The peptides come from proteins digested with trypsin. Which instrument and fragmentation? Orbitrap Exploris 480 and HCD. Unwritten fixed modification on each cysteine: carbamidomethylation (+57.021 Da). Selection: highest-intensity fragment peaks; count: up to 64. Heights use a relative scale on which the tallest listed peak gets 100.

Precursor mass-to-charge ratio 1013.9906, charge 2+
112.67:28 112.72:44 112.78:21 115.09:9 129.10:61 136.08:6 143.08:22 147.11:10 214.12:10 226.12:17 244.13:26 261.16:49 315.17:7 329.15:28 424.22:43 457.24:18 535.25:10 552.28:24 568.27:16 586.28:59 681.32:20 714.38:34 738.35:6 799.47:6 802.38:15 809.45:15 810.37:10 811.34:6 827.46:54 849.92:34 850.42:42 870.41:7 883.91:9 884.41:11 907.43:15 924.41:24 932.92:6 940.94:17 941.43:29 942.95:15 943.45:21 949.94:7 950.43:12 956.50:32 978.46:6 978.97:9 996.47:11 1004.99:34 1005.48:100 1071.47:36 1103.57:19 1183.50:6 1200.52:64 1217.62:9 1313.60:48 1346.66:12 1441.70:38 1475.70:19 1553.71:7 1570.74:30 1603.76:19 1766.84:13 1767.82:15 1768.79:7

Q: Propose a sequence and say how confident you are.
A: AAADKEKIEFNEEQYNK
Confidence: almost certain

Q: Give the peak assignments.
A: a2+ 115.09, y1-H2O+ 129.10, immonium Y 136.08, b2+ 143.08, y1+ 147.11, b3+ 214.12, y2-NH3+ 244.13, y2+ 261.16, ADK internal 315.17, b4+ 329.15, y3+ 424.22, b5+ 457.24, y4-NH3+ 535.25, y4+ 552.28, b6-H2O+ 568.27, b6+ 586.28, y5+ 681.32, b7+ 714.38, b13++ 738.35, a8+ 799.47, b14++ 802.38, b8-H2O+ 809.45, b8+ 827.46, y13++ 849.92, y13++ M+1 850.42, b15++ 883.91, b15++ M+1 884.41, y14++ 907.43, y7+ 924.41, b16++ 940.94, b16++ M+1 941.43, y15++ 942.95, y15++ M+1 943.45, b9+ 956.50, y16++ 978.46, y16++ M+1 978.97, parent-H2O++ 1004.99, parent-NH3++ 1005.48, y8+ 1071.47, b10+ 1103.57, y9+ 1200.52, b11+ 1217.62, y10+ 1313.60, b12+ 1346.66, y11+ 1441.70, b13+ 1475.70, y12-NH3+ 1553.71, y12+ 1570.74, b14+ 1603.76

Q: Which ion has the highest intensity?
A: For m/z 1005.48, the assignment is parent-NH3++: the whole peptide after loss of ammonia.

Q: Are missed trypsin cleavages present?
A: 2 missed, following K5 and K7.